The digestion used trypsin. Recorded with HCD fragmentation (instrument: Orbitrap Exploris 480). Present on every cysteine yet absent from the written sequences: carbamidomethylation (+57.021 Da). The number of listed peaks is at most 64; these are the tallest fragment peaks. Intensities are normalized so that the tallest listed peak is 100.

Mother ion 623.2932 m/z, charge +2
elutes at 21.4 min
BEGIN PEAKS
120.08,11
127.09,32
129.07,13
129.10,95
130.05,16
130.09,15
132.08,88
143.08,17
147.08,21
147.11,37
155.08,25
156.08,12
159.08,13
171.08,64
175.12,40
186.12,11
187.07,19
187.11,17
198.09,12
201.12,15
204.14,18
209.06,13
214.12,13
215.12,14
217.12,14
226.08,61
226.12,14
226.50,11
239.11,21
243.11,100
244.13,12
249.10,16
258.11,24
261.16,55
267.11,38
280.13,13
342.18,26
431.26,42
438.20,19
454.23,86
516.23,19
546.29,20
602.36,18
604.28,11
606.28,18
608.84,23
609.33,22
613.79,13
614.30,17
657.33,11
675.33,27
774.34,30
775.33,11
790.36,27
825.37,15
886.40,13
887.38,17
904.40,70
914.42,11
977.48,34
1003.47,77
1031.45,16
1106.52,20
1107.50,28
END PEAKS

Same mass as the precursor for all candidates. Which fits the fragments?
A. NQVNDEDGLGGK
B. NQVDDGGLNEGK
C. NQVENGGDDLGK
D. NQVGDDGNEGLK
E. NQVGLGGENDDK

Candidate A, NQVNDEDGLGGK. The matched b and y ions number 11 for A, 6 for B, 6 for C, 5 for D and 5 for E.

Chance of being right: 0.99
Explained peaks: 129.10: y1-18 | 130.09: y1-17 | 147.11: y1 | 186.12: y2-18 | 187.11: y2-17 | 204.14: y2 | 215.12: a2 | 226.08: b2-17 | 243.11: b2 | 244.13: y3-17 | 261.16: y3 | 342.18: b3 | 431.26: y5 | 546.29: y6 | 657.33: y7-18 | 675.33: y7 | 790.36: y8 | 886.40: y9-18 | 887.38: y9-17 | 904.40: y9 | 1003.47: y10